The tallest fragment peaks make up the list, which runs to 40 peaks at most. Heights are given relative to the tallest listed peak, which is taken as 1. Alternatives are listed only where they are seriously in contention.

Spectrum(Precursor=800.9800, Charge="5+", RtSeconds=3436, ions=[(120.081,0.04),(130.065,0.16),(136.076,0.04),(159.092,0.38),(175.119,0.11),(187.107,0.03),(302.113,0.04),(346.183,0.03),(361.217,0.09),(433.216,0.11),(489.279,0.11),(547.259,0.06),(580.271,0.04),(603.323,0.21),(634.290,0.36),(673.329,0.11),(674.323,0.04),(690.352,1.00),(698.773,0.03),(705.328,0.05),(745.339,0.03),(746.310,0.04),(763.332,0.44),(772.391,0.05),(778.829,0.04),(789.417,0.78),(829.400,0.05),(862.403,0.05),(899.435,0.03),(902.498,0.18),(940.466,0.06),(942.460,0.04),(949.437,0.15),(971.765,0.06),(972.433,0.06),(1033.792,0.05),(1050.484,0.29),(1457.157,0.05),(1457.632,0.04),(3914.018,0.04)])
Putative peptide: DPAYLHYYDPAGAEDPLGAIHLRGC(+57.02)VVTSVESNSNGR - probable, 90%
PTMs: carbamidomethylation on C25
Calculated mass: 3999.8810 Da
Error: -4.3 ppm
Intensity explained: 30%
Bond coverage: 9 of 36
Protein match: Pleckstrin (PLEK, P08567)
Location: 271-307
Taxon: Homo sapiens
Measured neutral mass: 3999.864 Da
Order not fixed by the main ion series: D1-V27, N35-G36
Peak identities:
  175.119 y1+
  346.183 y3+
  433.216 y4+
  547.259 y5+
  634.290 y6+
  763.332 y7+
  862.403 y8+
  949.437 y9+
  1050.484 y10+
  746.310 y7-NH3+
  136.076 imm(Y)

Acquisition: The material is from Homo sapiens. Method used for fragmentation: HCD.